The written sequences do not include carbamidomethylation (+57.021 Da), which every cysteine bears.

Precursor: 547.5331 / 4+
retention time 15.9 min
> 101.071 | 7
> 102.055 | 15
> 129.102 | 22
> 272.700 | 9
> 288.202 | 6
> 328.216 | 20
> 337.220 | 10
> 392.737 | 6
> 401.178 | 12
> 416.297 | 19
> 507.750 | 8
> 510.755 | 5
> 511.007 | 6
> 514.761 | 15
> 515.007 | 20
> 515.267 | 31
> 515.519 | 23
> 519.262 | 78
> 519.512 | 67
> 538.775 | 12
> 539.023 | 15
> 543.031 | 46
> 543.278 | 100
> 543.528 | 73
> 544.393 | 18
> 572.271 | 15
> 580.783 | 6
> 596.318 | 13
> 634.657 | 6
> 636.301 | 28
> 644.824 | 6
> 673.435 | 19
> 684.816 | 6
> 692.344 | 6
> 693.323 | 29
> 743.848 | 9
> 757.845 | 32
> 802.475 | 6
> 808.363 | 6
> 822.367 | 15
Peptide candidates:
1) ERDLQTRDEQNEEKKRL (99%)
Calculated mass: 2186.1040 Da | Intensity explained: 62% | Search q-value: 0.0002 | Organism: Homo sapiens
Peaks accounted for: 288.202 y2, 416.297 y3, 544.393 y4, 272.700 y4++, 673.435 y5, 337.220 y5++, 802.475 y6, 644.824 y10++, 596.318 y14+++, 634.657 y15+++, 401.178 b3, 507.750 b8++, 572.271 b9++, 636.301 b10++, 693.323 b11++, 757.845 b12++, 822.367 b13++, 328.216 y5-H2O++, 392.737 y6-H2O++, 684.816 b11-NH3++, 102.055 a1, 543.031 p-H2O++++, 543.278 p-NH3++++, 101.071 imm Q, 543.528 p-NH3++++ iso1

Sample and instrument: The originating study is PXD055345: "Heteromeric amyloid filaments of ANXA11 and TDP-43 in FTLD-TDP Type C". Sample from Homo sapiens. Conditions of this sample: material: prefrontal cortex, sarkosyl-insoluble filament extract; clinical group: FTLD-TDP type C; extract: sarkosyl-insoluble, chymotrypsin digest; fraction: 1. The digest was prepared with chymotrypsin. Spectra from Q Exactive Plus, fragmentation method HCD.